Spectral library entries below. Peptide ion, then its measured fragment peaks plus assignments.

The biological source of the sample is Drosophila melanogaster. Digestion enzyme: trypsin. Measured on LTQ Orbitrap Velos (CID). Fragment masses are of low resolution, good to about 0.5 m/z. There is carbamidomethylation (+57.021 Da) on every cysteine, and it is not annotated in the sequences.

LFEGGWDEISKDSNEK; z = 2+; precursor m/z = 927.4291
412.2 (I=8)
460.4 (I=8)
477.3 (I=37) "y4"
527.3 (I=9)
532.3 (I=7)
574.3 (I=9) "y5-H2O"
575.3 (I=7)
592.3 (I=32) "y5"
628.4 (I=9)
646.3 (I=8)
661.3 (I=8)
662.4 (I=12) "a6"
676.3 (I=10)
690.3 (I=9) "b6"
691.3 (I=8)
704.6 (I=13) "y12++"
720.3 (I=25) "y6"
721.4 (I=10) "y6 13C"
724.5 (I=9)
733.1 (I=89) "y13++ or b13++"
733.9 (I=13)
740.1 (I=7)
769.5 (I=9)
771.4 (I=8)
772.6 (I=8)
774.6 (I=8)
775.4 (I=10)
776.4 (I=9)
779.6 (I=8)
783.3 (I=7)
787.4 (I=9) "b7-H2O"
788.6 (I=37) "y14-H2O++"
789.5 (I=24)
790.4 (I=13)
791.4 (I=10)
797.6 (I=51) "y14++"
798.5 (I=12)
805.5 (I=14) "b7"
806.4 (I=8) "b7 13C"
807.4 (I=83) "y7"
808.5 (I=35) "y7 13C"
809.4 (I=9)
812.3 (I=7)
814.4 (I=8)
819.6 (I=9)
821.5 (I=7)
828.6 (I=8)
845.7 (I=7)
853.1 (I=10)
854.2 (I=8)
855.2 (I=7)
863.1 (I=12)
864.3 (I=21)
866.1 (I=11)
871.1 (I=33) "y15++"
872.6 (I=9)
874.4 (I=12)
875.3 (I=100)
876.5 (I=8)
878.5 (I=9)
882.6 (I=16)
884.6 (I=8)
885.6 (I=9)
886.6 (I=10)
889.5 (I=7)
890.6 (I=7)
892.5 (I=9)
893.2 (I=13)
894.5 (I=7)
895.5 (I=12)
897.7 (I=11)
1031.5 (I=11) "y9-H2O"
1032.4 (I=9)
1047.5 (I=13) "b9"
1049.5 (I=54) "y9"
1050.5 (I=23) "y9 13C"
1051.6 (I=9)
1099.4 (I=9)
1134.7 (I=7) "b10"
1141.0 (I=7)
1146.5 (I=8) "y10-H2O"
1147.5 (I=15)
1148.8 (I=7)
1163.5 (I=7)
1164.5 (I=50) "y10"
1165.5 (I=28) "y10 13C"
1166.5 (I=11)
1172.7 (I=9)
1350.6 (I=12) "y11"
1351.7 (I=9) "y11 13C"
1377.7 (I=20) "b12"
1378.7 (I=20) "b12 13C"
1407.7 (I=8) "y12"
1408.7 (I=10)
1464.7 (I=19) "y13 or b13"
1465.6 (I=22)
1466.7 (I=8)
1578.7 (I=9) "b14"
1593.7 (I=12) "y14"
1594.7 (I=8) "y14 13C"
Confidence: very high, 99%

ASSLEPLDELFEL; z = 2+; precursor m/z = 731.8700
243.2 (I=5) "y2-H2O"
267.3 (I=2)
270.2 (I=2)
295.4 (I=2)
312.3 (I=2)
313.5 (I=2)
323.1 (I=3)
327.2 (I=2)
330.2 (I=2)
341.3 (I=2) "b4-H2O"
359.3 (I=2) "b4"
390.4 (I=3)
408.3 (I=3) "y3"
442.3 (I=2)
443.2 (I=3)
447.4 (I=2)
452.2 (I=5)
460.3 (I=2) "a5"
467.5 (I=2)
470.2 (I=17) "b5-H2O"
471.3 (I=2)
488.3 (I=36) "b5"
489.3 (I=4) "b5 13C"
503.4 (I=2) "y4-H2O"
515.4 (I=2)
519.1 (I=2)
521.4 (I=3) "y4"
528.5 (I=3)
531.3 (I=2)
543.4 (I=3)
550.4 (I=2)
552.6 (I=2)
557.4 (I=4) "a6"
585.4 (I=3) "b6"
586.7 (I=2)
602.0 (I=4)
603.4 (I=2)
607.3 (I=3)
614.7 (I=2)
617.3 (I=3)
625.6 (I=2)
626.4 (I=2)
629.5 (I=3)
632.5 (I=3)
633.4 (I=2)
634.4 (I=7)
643.7 (I=3)
649.6 (I=2)
650.4 (I=7) "y5"
659.5 (I=5)
666.5 (I=11)
668.3 (I=2)
669.6 (I=2)
671.5 (I=7)
672.4 (I=4)
673.5 (I=5)
678.2 (I=4)
682.1 (I=2)
684.5 (I=2)
685.4 (I=2)
687.3 (I=2)
688.8 (I=3)
692.5 (I=4)
696.5 (I=7)
697.5 (I=3)
698.4 (I=7) "b7"
739.4 (I=2)
745.2 (I=2)
747.7 (I=2)
765.4 (I=5) "y6"
766.5 (I=3) "y6 13C"
775.5 (I=2)
813.5 (I=6) "b8"
816.8 (I=3)
826.4 (I=2)
830.4 (I=3)
834.8 (I=3)
844.4 (I=18)
845.4 (I=5)
861.8 (I=2)
878.5 (I=4) "y7"
879.5 (I=2) "y7 13C"
881.6 (I=3)
924.6 (I=2)
936.0 (I=2)
942.4 (I=8) "b9"
946.1 (I=2)
957.6 (I=7) "y8-H2O"
975.5 (I=100) "y8"
976.5 (I=17) "y8 13C"
1055.6 (I=14) "b10"
1056.7 (I=2) "b10 13C"
1073.9 (I=2)
1104.5 (I=7) "y9"
1184.5 (I=2)
1202.6 (I=12) "b11"
1203.5 (I=3) "b11 13C"
1306.0 (I=2)
1331.7 (I=7) "b12"
1332.8 (I=4) "b12 13C"
Confidence: very high, 99%